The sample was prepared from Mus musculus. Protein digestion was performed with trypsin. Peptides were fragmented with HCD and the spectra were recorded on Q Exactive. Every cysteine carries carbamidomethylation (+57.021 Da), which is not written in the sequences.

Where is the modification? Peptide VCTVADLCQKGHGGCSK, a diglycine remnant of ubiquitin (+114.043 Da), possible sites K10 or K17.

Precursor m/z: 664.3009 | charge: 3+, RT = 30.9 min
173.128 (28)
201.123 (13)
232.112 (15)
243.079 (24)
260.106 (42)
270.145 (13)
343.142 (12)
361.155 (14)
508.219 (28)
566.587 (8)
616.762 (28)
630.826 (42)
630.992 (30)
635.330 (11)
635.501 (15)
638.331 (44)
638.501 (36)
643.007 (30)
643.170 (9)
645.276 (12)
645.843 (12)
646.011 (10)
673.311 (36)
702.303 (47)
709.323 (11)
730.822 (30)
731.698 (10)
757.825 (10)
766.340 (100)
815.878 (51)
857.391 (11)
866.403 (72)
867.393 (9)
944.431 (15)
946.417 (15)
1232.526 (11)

Site: K10. Peptide: VCTVADLCQK[GG]GHGGCSK. The fragment evidence, y6 at 645.276 and y7 at 702.303, agrees with K10 but not with K17.

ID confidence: confident, 99%
Annotation: {"766.340": "y13 2+", "866.403": "y15 2+", "815.878": "y14 2+", "702.303": "y7", "260.106": "b2", "673.311": "y11 2+", "730.822": "y12 2+", "173.128": "internal TV-CO", "616.762": "y10 2+", "508.219": "y5", "946.417": "y16 2+", "232.112": "a2", "944.431": "y8", "361.155": "b3", "201.123": "internal TV", "343.142": "b3-H2O", "645.276": "y6", "1232.526": "y10", "857.391": "y15-H2O 2+", "757.825": "y13-NH3 2+"}